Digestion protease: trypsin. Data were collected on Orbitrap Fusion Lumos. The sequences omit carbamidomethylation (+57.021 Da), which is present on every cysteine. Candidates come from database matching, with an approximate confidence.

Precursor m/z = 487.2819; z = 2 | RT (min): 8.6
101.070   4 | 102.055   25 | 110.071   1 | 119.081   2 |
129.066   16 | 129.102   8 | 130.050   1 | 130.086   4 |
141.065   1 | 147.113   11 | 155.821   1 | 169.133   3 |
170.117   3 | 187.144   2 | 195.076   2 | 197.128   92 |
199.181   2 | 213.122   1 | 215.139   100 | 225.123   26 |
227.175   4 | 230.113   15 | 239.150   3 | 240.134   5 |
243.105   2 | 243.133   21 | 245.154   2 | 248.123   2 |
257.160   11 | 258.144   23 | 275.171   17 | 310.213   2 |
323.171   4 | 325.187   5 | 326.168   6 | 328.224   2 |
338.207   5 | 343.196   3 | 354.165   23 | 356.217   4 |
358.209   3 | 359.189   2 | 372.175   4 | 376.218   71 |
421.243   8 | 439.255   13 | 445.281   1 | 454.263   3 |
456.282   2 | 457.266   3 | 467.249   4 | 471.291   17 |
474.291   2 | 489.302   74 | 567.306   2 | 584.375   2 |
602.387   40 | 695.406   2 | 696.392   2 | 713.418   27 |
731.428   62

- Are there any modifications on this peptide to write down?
  None to report.

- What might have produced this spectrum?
  EIEILTQK [very strong, 99%]

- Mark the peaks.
  101.07  immonium Q
102.06  a1
129.10  y1-18
130.09  y1-17
147.11  y1
199.18  int(IL-28)
215.14  a2
225.12  b2-18
227.18  int(IL)
230.11  int(TQ)
243.13  b2
245.15  y4(2+)
257.16  y2-18
258.14  y2-17
275.17  y2
310.21  int(ILT-18)
325.19  int(LTQ-18)
328.22  int(ILT)
338.21  int(IEI-18)
343.20  int(LTQ)
354.17  b3-18
356.22  int(IEI)
358.21  y3-18
359.19  y3-17
372.18  b3
376.22  y3
456.28  int(ILTQ)
457.27  int(EILT)
467.25  b4-18
471.29  y4-18
489.30  y4
584.38  y5-18
602.39  y5
713.42  y6-18
731.43  y6

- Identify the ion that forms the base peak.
  The annotation at m/z 215.139 is a2, which stands for the first 2 residues (EI), charge 1+, minus CO.

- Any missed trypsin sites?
  It has none.

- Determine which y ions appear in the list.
  y1, y2, y3, y4, y5 and y6.

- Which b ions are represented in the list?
  b2 and b3.